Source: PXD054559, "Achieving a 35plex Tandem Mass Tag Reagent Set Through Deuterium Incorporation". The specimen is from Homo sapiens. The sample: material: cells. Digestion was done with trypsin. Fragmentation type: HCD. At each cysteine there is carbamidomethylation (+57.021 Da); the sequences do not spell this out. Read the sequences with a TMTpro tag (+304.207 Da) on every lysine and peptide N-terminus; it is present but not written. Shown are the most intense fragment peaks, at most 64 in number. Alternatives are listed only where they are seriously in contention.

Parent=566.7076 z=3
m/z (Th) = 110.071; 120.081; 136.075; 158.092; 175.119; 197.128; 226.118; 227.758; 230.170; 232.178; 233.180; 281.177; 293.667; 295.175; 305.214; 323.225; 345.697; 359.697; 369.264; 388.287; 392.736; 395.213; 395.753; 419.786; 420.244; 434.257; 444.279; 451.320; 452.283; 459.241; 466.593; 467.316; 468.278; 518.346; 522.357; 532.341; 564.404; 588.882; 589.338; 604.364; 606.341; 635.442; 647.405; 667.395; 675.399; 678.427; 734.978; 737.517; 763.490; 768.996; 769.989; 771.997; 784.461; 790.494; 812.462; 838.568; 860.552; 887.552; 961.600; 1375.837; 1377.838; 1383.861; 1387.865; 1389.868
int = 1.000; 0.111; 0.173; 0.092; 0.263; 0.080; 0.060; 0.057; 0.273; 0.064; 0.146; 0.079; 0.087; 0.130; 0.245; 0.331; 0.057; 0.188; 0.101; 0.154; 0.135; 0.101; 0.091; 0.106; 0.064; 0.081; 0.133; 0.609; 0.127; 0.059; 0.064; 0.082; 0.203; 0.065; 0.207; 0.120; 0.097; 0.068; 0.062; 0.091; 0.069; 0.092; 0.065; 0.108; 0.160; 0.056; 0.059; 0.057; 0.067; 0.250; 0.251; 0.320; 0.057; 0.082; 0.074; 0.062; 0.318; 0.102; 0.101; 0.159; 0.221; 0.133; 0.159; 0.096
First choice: KTPQLAK
Confidence: very strong, 99%
Runners-up: none
Explained intensity: 22% | Bond coverage: 5 of 6 | Protein match: HAUS augmin-like complex subunit 8 (HAUS8, Q9BT25) | Position in protein: 115-121 | Taxon: Homo sapiens | Measured neutral mass: 1697.101 Da | Stretches of unproven order: P3-Q4
Ion assignments: tag ion (305.214), b1++ (369.264), b2++ (419.786), y1+ (451.320), y2+ (522.357), b4++ (532.341), b5++ (588.882), y3+ (635.442), b1+ (737.517), b2+ (838.568), y5+ (860.552), y6+ (961.600)